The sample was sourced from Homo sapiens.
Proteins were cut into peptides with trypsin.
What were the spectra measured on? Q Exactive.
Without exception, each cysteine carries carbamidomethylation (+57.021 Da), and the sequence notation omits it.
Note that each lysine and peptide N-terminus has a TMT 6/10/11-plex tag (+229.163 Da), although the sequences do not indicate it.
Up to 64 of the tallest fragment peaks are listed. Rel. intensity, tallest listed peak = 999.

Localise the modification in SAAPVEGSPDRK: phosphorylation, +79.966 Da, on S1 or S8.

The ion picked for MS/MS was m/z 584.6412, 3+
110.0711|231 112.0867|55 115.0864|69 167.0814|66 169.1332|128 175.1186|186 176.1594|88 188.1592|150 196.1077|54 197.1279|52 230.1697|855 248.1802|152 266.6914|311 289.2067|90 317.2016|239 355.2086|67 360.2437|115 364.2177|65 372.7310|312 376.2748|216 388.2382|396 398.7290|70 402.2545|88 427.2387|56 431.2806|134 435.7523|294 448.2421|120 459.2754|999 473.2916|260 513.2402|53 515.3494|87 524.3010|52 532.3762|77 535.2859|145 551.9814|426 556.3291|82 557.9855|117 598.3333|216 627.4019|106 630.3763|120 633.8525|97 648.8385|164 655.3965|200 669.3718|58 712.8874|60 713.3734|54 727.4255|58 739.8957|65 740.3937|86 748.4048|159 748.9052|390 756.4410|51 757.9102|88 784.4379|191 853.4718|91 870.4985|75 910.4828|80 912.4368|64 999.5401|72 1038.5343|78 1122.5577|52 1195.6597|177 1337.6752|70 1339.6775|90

The modification must be on S8, not on S1, to fit b1 at 317.2016, b2 at 388.2382 and b3 at 459.2754. The modification lies on S8, hence SAAPVEGS[Phospho]PDRK.

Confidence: 99%
Ion assignments: imm. R-17 = 112.0867, int PV-28 = 169.1332, int PV = 197.1279, whole tag = 230.1697, y2^2 = 266.6914, a1 = 289.2067, b1 = 317.2016, a2 = 360.2437, y4-17^2 = 364.2177, y4^2 = 372.7310, y1 = 376.2748, b2 = 388.2382, a3 = 431.2806, y6-98^2 = 435.7523, b3 = 459.2754, y2-17 = 515.3494, y2 = 532.3762, p-98^3 = 551.9814, b4 = 556.3291, y9-98^2 = 598.3333, a5 = 627.4019, y3-17 = 630.3763, y10-98^2 = 633.8525, b5 = 655.3965, y11-98^2 = 669.3718, y4-17 = 727.4255, a6 = 756.4410, b6 = 784.4379, y6-98 = 870.4985, b8-98 = 910.4828, y7-98 = 999.5401, b10-98 = 1122.5577, y9-98 = 1195.6597